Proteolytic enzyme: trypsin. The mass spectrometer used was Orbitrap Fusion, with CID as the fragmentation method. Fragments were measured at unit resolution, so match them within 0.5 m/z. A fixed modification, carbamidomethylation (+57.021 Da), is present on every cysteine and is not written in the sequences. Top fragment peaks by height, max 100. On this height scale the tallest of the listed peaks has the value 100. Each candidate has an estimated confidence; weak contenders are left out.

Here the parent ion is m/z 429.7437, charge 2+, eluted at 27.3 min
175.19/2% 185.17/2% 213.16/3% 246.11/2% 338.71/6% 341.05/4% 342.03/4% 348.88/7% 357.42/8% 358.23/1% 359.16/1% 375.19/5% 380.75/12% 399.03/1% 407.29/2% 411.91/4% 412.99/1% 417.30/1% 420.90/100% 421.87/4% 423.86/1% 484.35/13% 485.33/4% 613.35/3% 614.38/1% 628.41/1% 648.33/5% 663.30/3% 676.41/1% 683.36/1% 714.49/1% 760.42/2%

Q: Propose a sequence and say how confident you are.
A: SGTEPLVR
Confidence: 0.98

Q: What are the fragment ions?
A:
| m/z | ion |
|---|---|
| 175.19 | y1+ |
| 484.35 | y4+ |
| 613.35 | y5+ |
| 375.19 | b4+ |
| 348.88 | y6-H2O++ |
| 420.90 | parent-H2O++ |
| 485.33 | y4+ 13C |
| 614.38 | y5+ 13C |

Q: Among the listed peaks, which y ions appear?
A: y1, y4 and y5.

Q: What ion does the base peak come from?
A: At m/z 420.90: parent-H2O++, corresponding to the whole peptide after loss of water.